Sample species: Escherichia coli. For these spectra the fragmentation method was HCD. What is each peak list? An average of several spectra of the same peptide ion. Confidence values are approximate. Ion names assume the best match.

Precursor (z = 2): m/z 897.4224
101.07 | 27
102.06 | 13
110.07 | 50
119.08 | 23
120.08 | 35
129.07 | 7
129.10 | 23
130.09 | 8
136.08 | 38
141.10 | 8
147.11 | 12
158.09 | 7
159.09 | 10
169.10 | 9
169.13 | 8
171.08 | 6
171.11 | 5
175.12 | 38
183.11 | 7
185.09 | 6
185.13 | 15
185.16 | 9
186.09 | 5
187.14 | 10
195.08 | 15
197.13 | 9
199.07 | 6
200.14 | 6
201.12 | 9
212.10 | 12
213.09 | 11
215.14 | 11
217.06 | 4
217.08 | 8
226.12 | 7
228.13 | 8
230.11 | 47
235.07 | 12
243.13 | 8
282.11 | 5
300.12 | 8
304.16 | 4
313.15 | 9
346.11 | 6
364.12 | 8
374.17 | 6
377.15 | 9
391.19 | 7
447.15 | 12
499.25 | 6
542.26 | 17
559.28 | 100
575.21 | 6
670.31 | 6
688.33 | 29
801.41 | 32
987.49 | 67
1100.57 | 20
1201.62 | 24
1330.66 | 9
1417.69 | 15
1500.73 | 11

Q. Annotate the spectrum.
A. 559.28 [y5], 987.49 [y8], 230.11 [b2], 175.12 [y1], 801.41 [y7], 688.33 [y6], 101.07 [immonium Q], 1201.62 [y10], 1100.57 [y9], 542.26 [y5-NH3], 1417.69 [y12], 102.06 [immonium E], 447.15 [b4-NH3], 235.07 [int. M(ox)S], 212.10 [b2-H2O], 215.14 [int. TI], 1500.73 [y13-CH4SO], 213.09 [b2-NH3], 187.14 [int. TI-CO], 159.09 [immonium W], 377.15 [b3], 169.10 [int. PA], 313.15 [b3-CH4SO], 197.13 [int. TI-H2O], 1330.66 [y11], 217.08 [int. SE], 141.10 [int. PA-CO], 243.13 [int. LE], 364.12 [int. M(ox)SE], 391.19 [y3], 158.09 [y1-NH3], 374.17 [y3-NH3], 670.31 [y6-H2O], 346.11 [int. M(ox)SE-H2O], 199.07 [int. SE-H2O], 575.21 [b5-H2O], 304.16 [y2], 217.06 [int. M(ox)S-H2O]

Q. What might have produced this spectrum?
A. TQM(ox)SETIWLEPASER [0.99]